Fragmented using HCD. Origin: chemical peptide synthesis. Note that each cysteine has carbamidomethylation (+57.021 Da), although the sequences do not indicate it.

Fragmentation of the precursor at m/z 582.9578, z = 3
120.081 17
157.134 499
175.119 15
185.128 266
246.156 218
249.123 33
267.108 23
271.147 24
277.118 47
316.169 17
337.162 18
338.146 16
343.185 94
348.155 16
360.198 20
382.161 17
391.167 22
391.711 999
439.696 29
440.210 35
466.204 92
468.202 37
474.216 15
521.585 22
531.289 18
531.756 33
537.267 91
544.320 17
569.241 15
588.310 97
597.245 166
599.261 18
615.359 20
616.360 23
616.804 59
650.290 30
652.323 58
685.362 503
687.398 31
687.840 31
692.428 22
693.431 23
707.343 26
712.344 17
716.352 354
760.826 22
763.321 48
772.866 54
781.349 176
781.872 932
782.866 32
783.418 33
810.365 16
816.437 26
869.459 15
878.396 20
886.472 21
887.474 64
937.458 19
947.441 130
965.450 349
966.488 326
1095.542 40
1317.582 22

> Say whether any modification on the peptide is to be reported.
No, nothing to report.

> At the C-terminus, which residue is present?
R (arginine).

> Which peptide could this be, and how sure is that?
1. AIMGAAHEPSPPGGLDAR (high, 99%)

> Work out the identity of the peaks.
175.119 -> y1; 246.156 -> y2; 531.289 -> y5; 588.310 -> y6; 685.362 -> y7; 343.185 -> y7++; 391.711 -> y8++; 1095.542 -> y11; 616.804 -> y12++; 687.840 -> y14++; 716.352 -> y15++; 781.872 -> y16++; 521.585 -> y16+++; 185.128 -> b2; 316.169 -> b3; 652.323 -> b7; 965.450 -> b10; 531.756 -> b11++; 707.343 -> y15-H2O++; 772.866 -> y16-H2O++; 947.441 -> b10-H2O; 157.134 -> a2; 937.458 -> a10; 267.108 -> internal HE; 337.162 -> internal GAAH; 338.146 -> internal AHE; 537.267 -> internal PPGGLD
Apparently also in the isolation window: FEAEAAALGQR (2+), giving 277.118 -> b2; 348.155 -> b3; 360.198 -> y3; 544.320 -> y5; 615.359 -> y6; 886.472 -> y9